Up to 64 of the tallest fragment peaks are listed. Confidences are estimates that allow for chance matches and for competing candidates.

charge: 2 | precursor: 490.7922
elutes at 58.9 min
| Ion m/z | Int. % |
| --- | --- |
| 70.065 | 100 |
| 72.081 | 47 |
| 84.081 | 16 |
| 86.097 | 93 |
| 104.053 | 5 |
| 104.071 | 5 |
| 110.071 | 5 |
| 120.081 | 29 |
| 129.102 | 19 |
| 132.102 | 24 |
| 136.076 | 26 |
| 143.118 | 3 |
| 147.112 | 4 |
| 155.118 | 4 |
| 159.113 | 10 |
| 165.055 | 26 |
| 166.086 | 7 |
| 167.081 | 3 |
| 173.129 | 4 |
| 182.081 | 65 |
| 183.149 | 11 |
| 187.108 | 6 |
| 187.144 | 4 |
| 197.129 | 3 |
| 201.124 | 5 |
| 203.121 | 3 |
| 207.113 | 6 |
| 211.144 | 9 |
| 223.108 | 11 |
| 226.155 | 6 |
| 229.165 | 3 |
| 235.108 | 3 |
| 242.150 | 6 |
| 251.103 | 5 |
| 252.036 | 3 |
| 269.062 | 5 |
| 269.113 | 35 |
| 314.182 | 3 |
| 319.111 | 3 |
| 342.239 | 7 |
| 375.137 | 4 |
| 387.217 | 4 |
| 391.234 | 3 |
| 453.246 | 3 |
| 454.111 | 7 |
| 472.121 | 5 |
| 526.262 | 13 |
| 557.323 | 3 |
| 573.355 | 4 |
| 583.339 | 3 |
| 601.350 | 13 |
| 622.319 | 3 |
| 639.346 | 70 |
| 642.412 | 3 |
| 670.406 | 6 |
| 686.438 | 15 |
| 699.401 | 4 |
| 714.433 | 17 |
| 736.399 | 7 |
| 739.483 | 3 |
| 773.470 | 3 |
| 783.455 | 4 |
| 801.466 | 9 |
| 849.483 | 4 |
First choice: KANPDLPIL
Probability correct: 98%
PTMs: none
Elemental formula: C45H77N11O13
Calculated monoisotopic mass: 979.5702 Da
Share of listed intensity explained: 40%
Bonds covered: 5 of 8
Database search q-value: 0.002
Protein's organism: Homo sapiens
Precursor neutral mass: 979.570 Da
Order not fixed by the main ion series: K1-N3, P4-D5
Annotated peaks:
70.065  Imm-P
84.081  Imm-K-NH3
86.097  Imm-L/I
132.102  y1
314.182  b3
342.239  y3
526.262  b5
622.319  b6-NH3
639.346  b6
736.399  b7
849.483  b8

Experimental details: Species listed for the study: Homo sapiens and Human immunodeficiency virus 1. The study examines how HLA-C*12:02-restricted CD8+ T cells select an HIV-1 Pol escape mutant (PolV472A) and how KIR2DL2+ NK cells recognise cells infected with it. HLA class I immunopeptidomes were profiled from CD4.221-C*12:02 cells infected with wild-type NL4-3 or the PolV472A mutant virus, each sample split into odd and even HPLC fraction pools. Conditions of this sample: strain: CD4.221-C*12:02; material: B lymphoblastoid cells; treatment: HIV-1 NL4-3 PolV472A infection; genotype: virus Pol V472A mutant; time: 3 days post infection; extract: HLA class I peptides (W6/32 immunoprecipitation); fraction: even fraction pool. Was there a digestion step? No, the peptides were measured without protease treatment. Acquired on Q Exactive HF.